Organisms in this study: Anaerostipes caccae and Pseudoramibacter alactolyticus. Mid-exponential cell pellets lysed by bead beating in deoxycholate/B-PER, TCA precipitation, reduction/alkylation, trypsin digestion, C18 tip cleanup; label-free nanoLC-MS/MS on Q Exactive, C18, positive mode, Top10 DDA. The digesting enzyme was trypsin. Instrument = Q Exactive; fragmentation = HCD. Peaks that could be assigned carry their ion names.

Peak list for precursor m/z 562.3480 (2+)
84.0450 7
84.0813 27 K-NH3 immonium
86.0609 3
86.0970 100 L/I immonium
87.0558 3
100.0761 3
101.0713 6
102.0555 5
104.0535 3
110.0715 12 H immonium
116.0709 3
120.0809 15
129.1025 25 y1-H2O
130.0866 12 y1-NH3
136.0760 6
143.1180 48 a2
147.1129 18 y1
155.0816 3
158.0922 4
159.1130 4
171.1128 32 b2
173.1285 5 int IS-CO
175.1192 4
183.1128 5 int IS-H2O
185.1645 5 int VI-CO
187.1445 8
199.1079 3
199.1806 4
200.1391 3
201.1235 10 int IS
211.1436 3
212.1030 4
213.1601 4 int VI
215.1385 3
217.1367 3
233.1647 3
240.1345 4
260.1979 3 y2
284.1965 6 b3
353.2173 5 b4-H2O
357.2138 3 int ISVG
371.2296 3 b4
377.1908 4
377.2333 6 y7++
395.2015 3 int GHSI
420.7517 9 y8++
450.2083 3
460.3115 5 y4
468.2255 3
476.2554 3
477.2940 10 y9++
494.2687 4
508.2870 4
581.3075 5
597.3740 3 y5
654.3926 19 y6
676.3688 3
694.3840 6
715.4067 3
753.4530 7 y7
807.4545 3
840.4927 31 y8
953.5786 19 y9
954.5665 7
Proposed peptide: AVISVGHSILK
Match confidence: 0.99
Modifications: none; Calculated monoisotopic mass: 1122.6761 Da; Error: +4.8 ppm; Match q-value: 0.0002; From protein: N-acetylmuramoyl-L-alanine amidase (ANACAC_03083, B0MHX1); Neutral mass: 1122.681 Da; Residues the ladder does not order: A1-V2, S8-I9